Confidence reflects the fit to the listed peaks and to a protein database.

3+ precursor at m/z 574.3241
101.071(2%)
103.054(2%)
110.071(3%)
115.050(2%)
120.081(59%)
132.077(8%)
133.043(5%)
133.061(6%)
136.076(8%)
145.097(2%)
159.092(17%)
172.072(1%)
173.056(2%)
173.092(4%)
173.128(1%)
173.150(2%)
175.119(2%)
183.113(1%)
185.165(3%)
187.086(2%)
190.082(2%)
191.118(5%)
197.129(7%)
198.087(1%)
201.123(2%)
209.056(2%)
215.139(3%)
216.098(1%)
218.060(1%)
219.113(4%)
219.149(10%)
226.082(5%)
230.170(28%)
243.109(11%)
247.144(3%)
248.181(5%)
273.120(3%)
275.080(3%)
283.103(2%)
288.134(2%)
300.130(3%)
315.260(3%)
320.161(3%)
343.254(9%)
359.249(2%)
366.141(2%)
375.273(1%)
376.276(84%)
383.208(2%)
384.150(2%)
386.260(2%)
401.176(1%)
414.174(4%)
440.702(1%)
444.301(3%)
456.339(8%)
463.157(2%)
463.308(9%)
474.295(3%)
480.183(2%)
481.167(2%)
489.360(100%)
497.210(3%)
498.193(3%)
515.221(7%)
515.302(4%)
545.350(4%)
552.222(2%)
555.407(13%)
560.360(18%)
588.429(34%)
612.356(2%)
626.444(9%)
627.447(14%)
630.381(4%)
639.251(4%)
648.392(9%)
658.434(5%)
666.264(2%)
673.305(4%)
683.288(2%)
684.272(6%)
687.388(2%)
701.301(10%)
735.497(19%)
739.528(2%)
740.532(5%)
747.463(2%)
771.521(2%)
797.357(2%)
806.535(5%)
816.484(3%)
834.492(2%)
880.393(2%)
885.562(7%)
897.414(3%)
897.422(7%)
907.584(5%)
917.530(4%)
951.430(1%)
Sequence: NQGNTWLTAFVLK(+229.16)
Confidence: very strong
Modifications: a TMT 6/10/11-plex tag on K13
Formula: C77[13C]4H126N19[15N]O21
Monoisotopic mass: 1719.9511 Da
Matched intensity: 66%
Backbone bonds with an ion: 11 of 12
Neutral mass: 1719.950 Da
Order taken from the database: N1-Q2
Interpreted peaks:
376.276  y1+
489.360  y2+
588.429  y3+
735.497  y4+
806.535  y5+
907.584  y6+
243.109  b2+
300.130  b3+
414.174  b4+
515.221  b5+
701.301  b6+
359.249  y1-NH3+
226.082  b2-NH3+
283.103  b3-NH3+
497.210  b5-H2O+
498.193  b5-NH3+
683.288  b6-H2O+
684.272  b6-NH3+
797.357  b7-NH3+
897.422  b8-H2O+
673.305  a6+
145.097  internal TA-CO
172.072  internal GN
173.092  internal TA
191.118  internal AF-CO
197.129  internal LT-H2O
198.087  internal NT-H2O
215.139  internal LT
216.098  internal NT
219.113  internal AF
219.149  internal FV-CO
247.144  internal FV
273.120  internal GNT
288.134  internal TW
320.161  internal TAF
401.176  internal QGNT
101.071  immonium Q
120.081  immonium F
159.092  immonium W
230.170  intact tag

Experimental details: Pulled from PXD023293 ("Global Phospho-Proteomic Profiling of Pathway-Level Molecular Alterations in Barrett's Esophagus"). Biological source: Homo sapiens. Recorded for this sample: material: esophageal biopsy; multiplexed: Barrett's esophagus, paired adjacent normal and non-Barrett's control biopsies. Peptides were generated by digestion with trypsin. Source instrument: Q Exactive HF-X. Peaks come from MaxQuant's processed lists, in which most multiply charged fragments are given as 1+.